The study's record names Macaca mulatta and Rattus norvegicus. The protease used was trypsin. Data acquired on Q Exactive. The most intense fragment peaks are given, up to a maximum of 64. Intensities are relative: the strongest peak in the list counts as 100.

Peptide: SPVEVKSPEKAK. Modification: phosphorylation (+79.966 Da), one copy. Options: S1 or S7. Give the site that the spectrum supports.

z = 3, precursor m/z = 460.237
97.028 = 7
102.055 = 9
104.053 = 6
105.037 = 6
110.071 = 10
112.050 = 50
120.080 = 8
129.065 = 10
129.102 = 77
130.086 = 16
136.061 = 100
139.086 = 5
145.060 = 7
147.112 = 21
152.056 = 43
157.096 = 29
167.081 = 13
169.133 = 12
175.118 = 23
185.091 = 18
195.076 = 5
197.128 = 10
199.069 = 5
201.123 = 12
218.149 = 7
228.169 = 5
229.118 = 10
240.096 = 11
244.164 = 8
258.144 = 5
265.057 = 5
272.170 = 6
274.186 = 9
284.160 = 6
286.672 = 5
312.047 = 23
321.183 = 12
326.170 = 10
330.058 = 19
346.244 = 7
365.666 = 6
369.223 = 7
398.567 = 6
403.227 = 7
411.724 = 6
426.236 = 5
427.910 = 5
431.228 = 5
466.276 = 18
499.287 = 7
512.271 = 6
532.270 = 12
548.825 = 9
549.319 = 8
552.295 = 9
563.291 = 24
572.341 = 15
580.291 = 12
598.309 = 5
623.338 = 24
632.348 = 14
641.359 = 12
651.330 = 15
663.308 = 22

site: S7 | peptide: SPVEVKS(ph)PEKAK. Putting the modification on S7 matches b2 at 185.091, b3 at 284.160 and b5 at 512.271; putting it on S1 does not.

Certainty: confident
Assigned peaks: 102.055 = imm E | 129.102 = y1-H2O | 130.086 = y1-NH3 | 147.112 = y1 | 157.096 = a2 | 167.081 = b2-H2O | 185.091 = b2 | 201.123 = y2-NH3 | 218.149 = y2 | 284.160 = b3 | 286.672 = y5 2+ | 321.183 = y6-H3PO4 2+ | 326.170 = PVE internal | 346.244 = y3 | 426.236 = PEKA internal | 431.228 = y11 3+ | 499.287 = y9-H3PO4 2+ | 512.271 = b5 | 548.825 = y10-H3PO4 2+ | 572.341 = y5 | 623.338 = b6-NH3 | 641.359 = y6-H3PO4